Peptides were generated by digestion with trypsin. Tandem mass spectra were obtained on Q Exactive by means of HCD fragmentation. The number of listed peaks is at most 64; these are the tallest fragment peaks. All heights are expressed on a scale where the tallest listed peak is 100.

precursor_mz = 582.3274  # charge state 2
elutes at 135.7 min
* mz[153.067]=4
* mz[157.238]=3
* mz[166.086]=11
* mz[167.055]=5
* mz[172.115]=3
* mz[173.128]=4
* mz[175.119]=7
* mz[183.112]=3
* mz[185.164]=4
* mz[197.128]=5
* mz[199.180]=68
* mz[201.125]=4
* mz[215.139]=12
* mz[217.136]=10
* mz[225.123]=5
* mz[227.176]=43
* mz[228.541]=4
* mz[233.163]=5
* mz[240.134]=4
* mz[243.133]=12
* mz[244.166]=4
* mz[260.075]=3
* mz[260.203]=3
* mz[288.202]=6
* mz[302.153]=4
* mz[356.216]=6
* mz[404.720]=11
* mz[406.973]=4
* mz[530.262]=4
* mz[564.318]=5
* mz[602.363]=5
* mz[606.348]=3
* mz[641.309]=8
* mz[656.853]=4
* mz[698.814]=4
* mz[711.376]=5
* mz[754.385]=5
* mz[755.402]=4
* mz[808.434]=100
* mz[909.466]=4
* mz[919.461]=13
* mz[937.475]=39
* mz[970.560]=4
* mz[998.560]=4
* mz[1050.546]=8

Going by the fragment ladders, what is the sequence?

In neutral form, the 2+ precursor at m/z 582.3274 has a mass of 1162.640 Da.

The y ions, taken from the C-terminus, build up from water plus a proton (19.018):
y1 166.086: +147.068 = F
y ion 564.318: +398.232 = an unread stretch
y ion 711.376: +147.058 = F
y ion 808.434: +97.058 = P
y ion 937.475: +129.041 = E
y ion 1050.546: +113.071 = L/I
From the final y ion to the whole peptide (MH+): 113.10 = L/I

Reading the b ions from the N-terminus, with a proton (1.007) as the start:
b2 227.176: +226.169 = possibly L/I + L/I
b3 356.216: +129.040 = E
b ion 998.560: +642.344 = an unread stretch
Beyond the last b ion, up to the whole peptide (MH+, less water): 147.08 = F

These steps get as far as LLEPF<gap 398.232>F, leaving the gaps open. I and L are not distinguished.

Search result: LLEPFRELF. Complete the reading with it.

REL weighs 398.228, for the gap of 398.232.
Peptide mass: 1162.639 Da (calculated).

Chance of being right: 0.99
Annotated peaks: y(1) at 166.086, a(2) at 199.180, int. LE-CO at 215.139, int. LE-H2O at 225.123, b(2) at 227.176, int. LE at 243.133, b(3) at 356.216, y(6)++ at 404.720, y(4) at 564.318, y(5) at 711.376, y(6) at 808.434, y(7)-H2O at 919.461, y(7) at 937.475, b(8) at 998.560, y(8) at 1050.546